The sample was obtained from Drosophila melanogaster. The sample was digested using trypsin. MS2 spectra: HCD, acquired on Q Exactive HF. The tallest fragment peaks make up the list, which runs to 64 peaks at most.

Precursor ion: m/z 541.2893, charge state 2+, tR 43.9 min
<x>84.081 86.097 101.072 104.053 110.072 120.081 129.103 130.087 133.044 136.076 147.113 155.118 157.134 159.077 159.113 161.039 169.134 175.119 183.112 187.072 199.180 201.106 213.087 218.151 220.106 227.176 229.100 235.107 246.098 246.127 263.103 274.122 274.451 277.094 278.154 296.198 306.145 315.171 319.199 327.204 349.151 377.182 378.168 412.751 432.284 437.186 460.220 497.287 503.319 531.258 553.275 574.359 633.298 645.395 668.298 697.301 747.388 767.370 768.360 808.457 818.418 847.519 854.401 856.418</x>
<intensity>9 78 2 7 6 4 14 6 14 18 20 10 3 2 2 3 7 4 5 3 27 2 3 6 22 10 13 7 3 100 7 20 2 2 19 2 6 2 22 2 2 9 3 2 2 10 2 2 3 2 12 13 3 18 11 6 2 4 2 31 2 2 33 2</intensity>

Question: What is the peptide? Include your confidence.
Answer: C(+57.02)LYAAAITAK
Conf.: 0.99
Other candidates: -

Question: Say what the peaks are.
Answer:
imm(K-NH3)	84.081
imm(L/I)	86.097
y1-H2O	129.103
y1-NH3	130.087
a1	133.044
imm(Y)	136.076
y1	147.113
y2	218.151
int. YA	235.107
a2	246.127
b2	274.122
int. YAA	306.145
y3	319.199
int. AAAI	327.204
int. YAAA	377.182
y4	432.284
b3	437.186
y5	503.319
y6	574.359
y7	645.395
y8	808.457

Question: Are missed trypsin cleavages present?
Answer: Missed cleavages: none.

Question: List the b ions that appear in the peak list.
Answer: b2 and b3.

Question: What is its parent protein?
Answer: Eukaryotic translation elongation factor 2 (eEF2, P13060), residues 714 to 723.